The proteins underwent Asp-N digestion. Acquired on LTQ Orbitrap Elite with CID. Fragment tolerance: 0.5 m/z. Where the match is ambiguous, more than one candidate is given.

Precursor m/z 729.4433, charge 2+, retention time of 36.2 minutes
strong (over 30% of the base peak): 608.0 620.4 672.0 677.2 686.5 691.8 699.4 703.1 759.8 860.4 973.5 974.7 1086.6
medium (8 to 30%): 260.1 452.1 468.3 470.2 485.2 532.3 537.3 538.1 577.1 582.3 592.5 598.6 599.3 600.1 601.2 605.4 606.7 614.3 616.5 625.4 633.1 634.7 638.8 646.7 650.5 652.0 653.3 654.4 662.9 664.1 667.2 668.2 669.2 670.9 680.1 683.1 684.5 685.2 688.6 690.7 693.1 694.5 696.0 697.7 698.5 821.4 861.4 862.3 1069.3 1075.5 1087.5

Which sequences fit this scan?
DKKLITNIRKTQ (99%)

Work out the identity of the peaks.
485.2 [b4] | 532.3 [y4] | 608.0 [y10^2] | 672.0 [y11^2] | 699.4 [b6] | 860.4 [y7] | 861.4 [y7 iso1] | 973.5 [y8] | 1086.6 [y9] | 1087.5 [y9 iso1]

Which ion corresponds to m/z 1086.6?
The signal at m/z 1086.6 corresponds to y9, namely the last 9 residues (LITNIRKTQ), charge 1+.